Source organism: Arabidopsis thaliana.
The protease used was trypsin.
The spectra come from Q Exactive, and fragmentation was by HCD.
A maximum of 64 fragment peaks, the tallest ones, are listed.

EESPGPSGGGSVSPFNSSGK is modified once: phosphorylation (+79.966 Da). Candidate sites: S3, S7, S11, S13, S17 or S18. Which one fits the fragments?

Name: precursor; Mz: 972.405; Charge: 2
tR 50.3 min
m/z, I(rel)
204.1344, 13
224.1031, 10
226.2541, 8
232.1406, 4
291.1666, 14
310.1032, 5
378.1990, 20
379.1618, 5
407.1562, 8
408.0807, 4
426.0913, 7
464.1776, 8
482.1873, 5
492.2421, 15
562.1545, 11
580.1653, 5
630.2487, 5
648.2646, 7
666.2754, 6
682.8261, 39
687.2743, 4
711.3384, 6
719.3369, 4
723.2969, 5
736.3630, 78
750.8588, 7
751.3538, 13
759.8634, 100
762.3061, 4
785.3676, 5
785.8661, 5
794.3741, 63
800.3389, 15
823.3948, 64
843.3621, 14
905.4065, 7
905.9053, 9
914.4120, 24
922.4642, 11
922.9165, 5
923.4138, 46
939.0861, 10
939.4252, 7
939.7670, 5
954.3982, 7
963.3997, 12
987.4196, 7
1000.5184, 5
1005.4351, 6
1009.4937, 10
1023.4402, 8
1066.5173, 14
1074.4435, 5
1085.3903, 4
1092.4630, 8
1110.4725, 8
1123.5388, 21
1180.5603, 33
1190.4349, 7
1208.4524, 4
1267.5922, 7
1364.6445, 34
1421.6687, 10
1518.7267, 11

The site that agrees with y15 2+ at 682.8261, y17 2+ at 759.8634 and y15 at 1364.6445 is S3 and not S7. There is a fit between y15 2+ at 682.8261, y17 2+ at 759.8634 and y15 at 1364.6445 and S3, and none between y15 2+ at 682.8261, y17 2+ at 759.8634 and y15 at 1364.6445 and S11. S3 fits y15 2+ at 682.8261, y17 2+ at 759.8634 and y8 at 823.3948; the alternative, S13, fails to. The modification lies on S3, hence EES(ph)PGPSGGGSVSPFNSSGK.

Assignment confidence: 99%
Peak labels: 204.1344: y2 | 291.1666: y3 | 378.1990: y4 | 408.0807: b3-H2O | 426.0913: b3 | 482.1873: b5-H3PO4 | 492.2421: y5 | 562.1545: b5-H2O | 580.1653: b5 | 666.2754: b7-H3PO4 | 682.8261: y15 2+ | 711.3384: y16 2+ | 719.3369: y7-NH3 | 723.2969: b8-H3PO4 | 736.3630: y7 | 750.8588: y17-H2O 2+ | 751.3538: y17-NH3 2+ | 759.8634: y17 2+ | 794.3741: y18-H3PO4 2+ | 823.3948: y8 | 843.3621: y18 2+ | 922.4642: y9 | 923.4138: parent-H3PO4 2+ | 963.3997: parent-H2O 2+ | 1009.4937: y10 | 1023.4402: b12-H3PO4 | 1066.5173: y11 | 1110.4725: b13-H3PO4 | 1123.5388: y12 | 1180.5603: y13 | 1190.4349: b13-H2O | 1208.4524: b13 | 1267.5922: y14 | 1364.6445: y15 | 1421.6687: y16 | 1518.7267: y17